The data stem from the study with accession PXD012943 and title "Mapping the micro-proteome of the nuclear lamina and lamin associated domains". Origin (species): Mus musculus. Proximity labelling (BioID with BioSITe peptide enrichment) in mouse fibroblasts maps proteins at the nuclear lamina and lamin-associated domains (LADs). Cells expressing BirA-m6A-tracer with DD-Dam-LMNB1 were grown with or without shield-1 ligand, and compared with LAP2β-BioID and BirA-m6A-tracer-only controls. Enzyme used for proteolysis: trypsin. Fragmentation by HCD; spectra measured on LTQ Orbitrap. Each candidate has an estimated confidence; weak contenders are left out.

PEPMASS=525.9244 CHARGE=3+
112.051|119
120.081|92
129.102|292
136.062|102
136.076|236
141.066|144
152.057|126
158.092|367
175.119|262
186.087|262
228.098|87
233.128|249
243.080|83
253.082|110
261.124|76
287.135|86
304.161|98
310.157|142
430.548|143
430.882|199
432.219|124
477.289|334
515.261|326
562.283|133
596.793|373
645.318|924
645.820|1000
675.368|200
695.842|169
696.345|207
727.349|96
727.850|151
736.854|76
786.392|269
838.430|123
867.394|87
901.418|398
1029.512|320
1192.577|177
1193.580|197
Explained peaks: 175.119 [y1 +R]; 304.161 [y2 +E]; 432.219 [y3 +Q]; 786.392 [y4 +K[Biotin]]; 901.418 [y5 +D]; 1029.512 [y6 +K]; 515.261 [y6(2+)]; 1192.577 [y7 +Y]; 596.793 [y7(2+)]; 645.318 [y8(2+) +P]; 430.548 [y8(3+)]; 695.842 [y9(2+) +T]; 186.087 [b2 +NA]; 287.135 [b3 +T]; 158.092 [a2]; 233.128 [internal-PY-CO]; 261.124 [internal-PY]; 136.076 [immonium Y]; 430.882 [y8(3+) M+1]; 645.820 [y8(2+) M+1]; 696.345 [y9(2+) M+1]; 1193.580 [y7 M+1]
First choice: NATPYKDK[Biotin]QER
Match probability: 90%
Also possible: nothing close
Modifications: biotinylation on K8
Formula: C67H106N20O22S
Calculated monoisotopic mass: 1574.7511 Da
Precursor error: +0.2 ppm
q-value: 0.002
Protein: Delta(14)-sterol reductase LBR (Lbr, Q3U9G9)
Location: 152-162
Neutral mass: 1574.751 Da
Residues whose order the peaks leave open: N1-A2